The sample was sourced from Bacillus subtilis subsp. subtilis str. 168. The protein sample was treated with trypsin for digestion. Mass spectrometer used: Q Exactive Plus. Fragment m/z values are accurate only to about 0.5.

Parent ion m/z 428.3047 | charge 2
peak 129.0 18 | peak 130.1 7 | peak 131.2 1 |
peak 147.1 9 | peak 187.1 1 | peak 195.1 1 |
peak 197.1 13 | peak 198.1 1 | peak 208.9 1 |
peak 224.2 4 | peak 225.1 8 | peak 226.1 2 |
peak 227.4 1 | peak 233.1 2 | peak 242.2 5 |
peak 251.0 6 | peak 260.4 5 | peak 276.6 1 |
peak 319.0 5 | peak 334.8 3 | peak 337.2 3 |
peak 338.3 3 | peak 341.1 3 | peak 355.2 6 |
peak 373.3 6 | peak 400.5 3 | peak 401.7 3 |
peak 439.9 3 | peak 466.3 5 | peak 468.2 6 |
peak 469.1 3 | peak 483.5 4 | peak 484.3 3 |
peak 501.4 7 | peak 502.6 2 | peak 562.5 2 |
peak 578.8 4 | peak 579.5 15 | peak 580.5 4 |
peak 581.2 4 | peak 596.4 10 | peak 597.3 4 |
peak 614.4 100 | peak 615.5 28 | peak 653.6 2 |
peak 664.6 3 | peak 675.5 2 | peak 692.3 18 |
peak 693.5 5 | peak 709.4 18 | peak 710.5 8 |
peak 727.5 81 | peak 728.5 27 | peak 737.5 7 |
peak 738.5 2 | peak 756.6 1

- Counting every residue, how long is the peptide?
  7 amino acid residues.

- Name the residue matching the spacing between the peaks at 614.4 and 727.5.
  The interval measures 113.1 and matches leucine or isoleucine (L/I), residue mass 113.1.

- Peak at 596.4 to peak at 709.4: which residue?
  For a gap of 113.0, the match is leucine or isoleucine (L/I), with residue mass 113.1.

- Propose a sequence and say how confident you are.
  1. KILQLIK - 0.99

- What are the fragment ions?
  129.0 y_1-H2O, 147.1 y_1, 224.2 b_2-H2O, 225.1 b_2-NH3, 337.2 b_3-H2O, 373.3 y_3, 466.3 b_4-NH3, 501.4 y_4, 502.6 y_4 iso1, 579.5 b_5-NH3, 580.5 b_5-NH3 iso1, 596.4 b_5, 614.4 y_5, 615.5 y_5 iso1, 709.4 b_6, 727.5 y_6, 728.5 y_6 iso1